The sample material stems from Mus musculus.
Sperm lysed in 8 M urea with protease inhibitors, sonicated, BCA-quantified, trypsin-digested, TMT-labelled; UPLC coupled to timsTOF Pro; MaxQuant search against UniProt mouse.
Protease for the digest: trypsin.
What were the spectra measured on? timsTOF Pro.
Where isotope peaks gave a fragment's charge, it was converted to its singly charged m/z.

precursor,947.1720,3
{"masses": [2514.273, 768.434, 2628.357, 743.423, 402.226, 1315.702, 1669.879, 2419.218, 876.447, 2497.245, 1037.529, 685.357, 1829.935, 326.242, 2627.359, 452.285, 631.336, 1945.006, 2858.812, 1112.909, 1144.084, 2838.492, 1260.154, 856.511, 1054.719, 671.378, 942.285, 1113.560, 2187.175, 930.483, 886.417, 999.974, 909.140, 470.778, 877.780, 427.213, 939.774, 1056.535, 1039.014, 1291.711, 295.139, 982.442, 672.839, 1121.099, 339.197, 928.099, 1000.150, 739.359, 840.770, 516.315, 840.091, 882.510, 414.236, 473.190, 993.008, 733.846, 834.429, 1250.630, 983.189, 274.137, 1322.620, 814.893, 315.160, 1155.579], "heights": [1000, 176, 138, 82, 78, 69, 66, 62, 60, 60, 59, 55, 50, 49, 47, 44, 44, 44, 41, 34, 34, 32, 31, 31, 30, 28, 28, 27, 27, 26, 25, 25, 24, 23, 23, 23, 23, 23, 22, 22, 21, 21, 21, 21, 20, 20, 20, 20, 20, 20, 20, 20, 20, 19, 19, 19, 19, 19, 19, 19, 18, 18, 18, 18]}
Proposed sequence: VLLPETLMLC(+57.02)HVQFSNTLLDIPASK
Assignment confidence: 0.90
Formula: C128H211N31O37S2
Calculated mass: 2838.5024 Da
Precursor mass error: -2.9 ppm
Matched intensity: 53%
Bond coverage: 7 of 24
From protein: Nuclear pore membrane glycoprotein 210-like (Nup210l, Q9D2F7)
Organism: Mus musculus
Observed mass: 2838.494 Da
Order not fixed by the main ion series: V1-L2, P4-L7, M8-L9, H11-T17, L19-K25
Marked peaks: y7 743.423, y8 856.511, y15 1669.879, y16 1829.935, y18^2 1037.529, y22 2514.273, y23 2627.359, b3 326.242, y9-NH3^2 470.778, y22-NH3 2497.245, b15-NH3^2 876.447, int(PETLML) 685.357, y23 M+1 2628.357